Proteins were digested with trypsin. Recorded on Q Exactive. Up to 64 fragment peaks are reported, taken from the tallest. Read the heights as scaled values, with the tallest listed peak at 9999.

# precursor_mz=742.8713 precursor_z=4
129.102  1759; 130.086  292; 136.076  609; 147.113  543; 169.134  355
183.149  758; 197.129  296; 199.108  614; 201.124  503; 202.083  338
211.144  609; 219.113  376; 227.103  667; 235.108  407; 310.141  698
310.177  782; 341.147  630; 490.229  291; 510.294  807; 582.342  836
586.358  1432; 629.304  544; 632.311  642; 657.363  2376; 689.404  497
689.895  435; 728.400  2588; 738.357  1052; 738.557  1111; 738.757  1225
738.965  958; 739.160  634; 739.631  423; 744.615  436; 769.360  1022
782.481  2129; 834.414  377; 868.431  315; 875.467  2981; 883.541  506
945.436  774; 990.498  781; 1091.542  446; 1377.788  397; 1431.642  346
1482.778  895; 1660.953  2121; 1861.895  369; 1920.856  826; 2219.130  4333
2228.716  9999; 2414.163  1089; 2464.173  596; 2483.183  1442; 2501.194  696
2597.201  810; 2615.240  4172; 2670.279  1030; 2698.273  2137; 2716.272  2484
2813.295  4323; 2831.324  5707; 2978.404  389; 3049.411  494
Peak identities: 147.113: y1 +K; 586.358: y5; 782.481: y7 +PV; 202.083: b2 +SN; 1431.642: b13; 129.102: y1-H2O; 130.086: y1-NH3; 875.467: y16-H2O++; 1920.856: b18-H2O
Peptide call: SNCDQLEKPSVETPPDPTFTPVPIQTK
Conf.: low, 60%
Runners-up: another sequence or form [low, 40%]
Neutral mass: 2967.456 Da